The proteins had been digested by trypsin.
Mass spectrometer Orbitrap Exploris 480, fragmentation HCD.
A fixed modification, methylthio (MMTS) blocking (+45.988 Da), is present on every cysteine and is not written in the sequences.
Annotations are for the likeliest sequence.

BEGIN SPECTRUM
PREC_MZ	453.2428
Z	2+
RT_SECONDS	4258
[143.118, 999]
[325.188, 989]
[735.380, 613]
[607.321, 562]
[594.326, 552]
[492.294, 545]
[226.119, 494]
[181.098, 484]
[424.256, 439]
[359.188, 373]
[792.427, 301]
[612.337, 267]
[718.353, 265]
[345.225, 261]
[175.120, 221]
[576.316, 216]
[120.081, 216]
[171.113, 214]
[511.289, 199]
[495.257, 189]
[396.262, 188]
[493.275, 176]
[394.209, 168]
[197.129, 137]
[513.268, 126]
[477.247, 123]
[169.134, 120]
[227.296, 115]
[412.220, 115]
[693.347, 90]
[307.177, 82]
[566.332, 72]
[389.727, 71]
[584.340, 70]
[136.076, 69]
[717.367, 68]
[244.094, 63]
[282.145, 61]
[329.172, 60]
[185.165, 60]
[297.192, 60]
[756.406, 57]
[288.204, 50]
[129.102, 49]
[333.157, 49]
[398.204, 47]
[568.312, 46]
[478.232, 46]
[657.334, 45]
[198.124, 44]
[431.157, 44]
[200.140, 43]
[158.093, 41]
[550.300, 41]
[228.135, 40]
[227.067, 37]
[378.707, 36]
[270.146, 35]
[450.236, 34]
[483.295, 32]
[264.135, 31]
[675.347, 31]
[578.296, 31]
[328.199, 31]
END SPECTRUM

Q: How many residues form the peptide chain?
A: The peptide is 8 residues long.

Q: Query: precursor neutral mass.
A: Subtract 1.00728 from the m/z and multiply the result by 2: 904.471 Da.

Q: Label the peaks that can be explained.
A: y1 +R = 175.12, y2 +L = 288.20, y3 +G = 345.23, y4 +F = 492.29, y5 +D = 607.32, y6 +Q = 735.38, b2 +GL = 171.11, y1-NH3 = 158.09, y3-NH3 = 328.20, y6-H2O = 717.37, y6-NH3 = 718.35, y6-H2O^2 = 359.19, b3-NH3 = 282.15, a2 = 143.12, Imm-F = 120.08

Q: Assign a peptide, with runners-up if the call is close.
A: GLQDFGLR - 90%

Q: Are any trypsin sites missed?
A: None were missed.

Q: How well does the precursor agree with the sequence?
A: theoretical_mz=453.2456; error=-6.2 ppm.

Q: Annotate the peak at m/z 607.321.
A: The annotation at m/z 607.321 is y5, which stands for the last 5 residues (DFGLR), charge 1+.